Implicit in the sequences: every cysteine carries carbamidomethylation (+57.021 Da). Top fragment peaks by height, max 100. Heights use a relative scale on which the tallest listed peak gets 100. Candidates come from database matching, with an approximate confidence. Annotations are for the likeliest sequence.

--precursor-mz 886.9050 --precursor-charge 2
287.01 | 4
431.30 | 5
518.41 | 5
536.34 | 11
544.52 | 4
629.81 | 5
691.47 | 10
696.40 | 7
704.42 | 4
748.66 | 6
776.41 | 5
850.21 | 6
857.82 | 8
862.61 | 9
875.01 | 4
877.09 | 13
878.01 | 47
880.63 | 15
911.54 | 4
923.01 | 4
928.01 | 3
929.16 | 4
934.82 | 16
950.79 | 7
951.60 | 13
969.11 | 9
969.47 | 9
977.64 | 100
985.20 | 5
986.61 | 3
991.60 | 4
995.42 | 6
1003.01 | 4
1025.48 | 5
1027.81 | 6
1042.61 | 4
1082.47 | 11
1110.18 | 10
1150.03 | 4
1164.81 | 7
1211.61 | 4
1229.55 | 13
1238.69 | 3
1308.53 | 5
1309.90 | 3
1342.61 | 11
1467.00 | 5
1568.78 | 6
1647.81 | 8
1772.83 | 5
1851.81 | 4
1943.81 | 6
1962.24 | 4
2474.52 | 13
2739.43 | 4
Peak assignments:
b10: 977.64
p-H2O(2+): 878.01
y12: 1229.55
y11: 1082.47
y5: 536.34
y13: 1342.61
b6: 691.47
b9: 862.61
b7: 748.66
y10: 1025.48
b4: 431.30
y5-H2O: 518.41
b15: 1467.00
y8: 911.54
b5: 544.52
y12-H2O: 1211.61
First choice: ALFVLFGGGDPYAGTCQ
Match probability: 0.99
Alternative assignments: none close
Theoretical neutral mass: 1771.8240 Da
Intensity explained: 50%
Bond coverage: 8 of 16
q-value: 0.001
From protein: EF-Hand calcium-binding site-containing (dnl_07790, A0A975GEW2)
Position in protein: 348-364
Organism: Desulfonema limicola
Order taken from the database: A1-V4, P11-Y12, A13-T15, C16-Q17

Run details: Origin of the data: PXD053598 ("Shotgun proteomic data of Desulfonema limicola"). The biological source of the sample is Desulfonema limicola str. Jadebusen. Conditions of this sample: strain: Jadebusen; material: cells; extract: whole-cell urea/thiourea lysate, tryptic in-solution digest (shotgun). The proteins had been digested by trypsin. Instrument for these spectra: Bruker Daltonics amaZon series. Fragment tolerance: 0.5 m/z.